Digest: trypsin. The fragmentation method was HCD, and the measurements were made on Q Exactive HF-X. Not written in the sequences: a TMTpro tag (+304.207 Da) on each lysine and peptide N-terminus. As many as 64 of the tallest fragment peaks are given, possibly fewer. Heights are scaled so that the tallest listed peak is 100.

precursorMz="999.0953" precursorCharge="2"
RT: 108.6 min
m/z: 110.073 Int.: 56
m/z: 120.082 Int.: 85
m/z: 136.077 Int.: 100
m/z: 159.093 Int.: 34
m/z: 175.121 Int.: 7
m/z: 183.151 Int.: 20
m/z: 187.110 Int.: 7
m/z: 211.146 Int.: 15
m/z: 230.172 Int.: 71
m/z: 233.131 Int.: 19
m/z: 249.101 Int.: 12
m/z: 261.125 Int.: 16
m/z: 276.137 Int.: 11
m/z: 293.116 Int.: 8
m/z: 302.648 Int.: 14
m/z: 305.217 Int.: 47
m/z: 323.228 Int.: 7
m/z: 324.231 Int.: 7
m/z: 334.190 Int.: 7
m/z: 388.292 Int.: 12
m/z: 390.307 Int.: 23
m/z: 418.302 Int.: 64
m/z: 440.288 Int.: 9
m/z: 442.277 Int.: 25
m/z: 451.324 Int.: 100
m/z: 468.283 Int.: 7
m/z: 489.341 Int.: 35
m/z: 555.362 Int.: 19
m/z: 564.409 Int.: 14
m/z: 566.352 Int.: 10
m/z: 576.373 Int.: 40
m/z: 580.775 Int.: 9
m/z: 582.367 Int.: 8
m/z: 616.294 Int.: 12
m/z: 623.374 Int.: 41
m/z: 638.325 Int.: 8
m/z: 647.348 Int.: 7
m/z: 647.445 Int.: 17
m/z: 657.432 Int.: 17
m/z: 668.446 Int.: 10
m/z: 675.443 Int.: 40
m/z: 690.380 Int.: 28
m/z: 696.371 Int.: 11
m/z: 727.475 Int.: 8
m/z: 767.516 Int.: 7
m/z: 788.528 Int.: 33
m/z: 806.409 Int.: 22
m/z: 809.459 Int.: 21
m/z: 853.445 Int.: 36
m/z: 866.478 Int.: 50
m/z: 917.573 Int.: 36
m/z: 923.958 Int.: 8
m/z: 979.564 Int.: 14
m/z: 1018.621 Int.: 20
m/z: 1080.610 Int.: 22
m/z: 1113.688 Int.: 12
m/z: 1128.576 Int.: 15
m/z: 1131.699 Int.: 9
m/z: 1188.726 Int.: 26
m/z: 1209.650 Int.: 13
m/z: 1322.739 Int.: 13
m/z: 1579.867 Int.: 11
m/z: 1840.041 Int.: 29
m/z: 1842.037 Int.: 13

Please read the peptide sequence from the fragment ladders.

The 2+ precursor at m/z 999.0953 corresponds to a neutral mass of 1996.176 Da.

We read the y series from the C-terminus, starting from water plus a proton (19.018):
y1 451.324: +432.306 = K(+304.21)
y2 566.352: +115.028 = D
y3 623.374: +57.022 = G
y4 809.459: +186.085 = W
y5 866.478: +57.019 = G
y6 979.564: +113.086 = L/I
y7 1080.610: +101.046 = T
y8 1209.650: +129.040 = E
y9 1322.739: +113.089 = L/I
y(n) 1579.867: +257.128 = perhaps A + W (order unknown)
Intact peptide (MH+) less the final y ion: 417.32 = L/I with the terminal +304.21

b fragments, read from the N-terminus, starting with one proton (1.007):
b1 418.302: +417.295 = L/I with the terminal +304.21
b2 489.341: +71.039 = A
b3 576.373: +87.032 = S
b4 675.443: +99.070 = V
b5 788.528: +113.085 = L/I
b6 917.573: +129.045 = E
b7 1018.621: +101.048 = T
b8 1131.699: +113.078 = L/I
b9 1188.726: +57.027 = G

The peptide in the match is IASVIETLGWGDK, at 1996.149 Da by calculation. The ladders do not distinguish L from I.

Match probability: 0.99
Assignments:
- 451.324: y1
- 418.302: b1
- 866.478: y5
- 305.217: intact tag
- 623.374: y3
- 576.373: b3
- 675.443: b4
- 917.573: b6
- 489.341: b2
- 159.093: imm. W
- 788.528: b5
- 1188.726: b9
- 390.307: a1
- 1080.610: y7
- 809.459: y4
- 1018.621: b7
- 647.445: a4
- 657.432: b4-H2O
- 979.564: y6
- 1322.739: y9
- 1209.650: y8
- 1113.688: b8-H2O
- 1579.867: y12
- 566.352: y2
- 1131.699: b8
- 187.110: int(SV)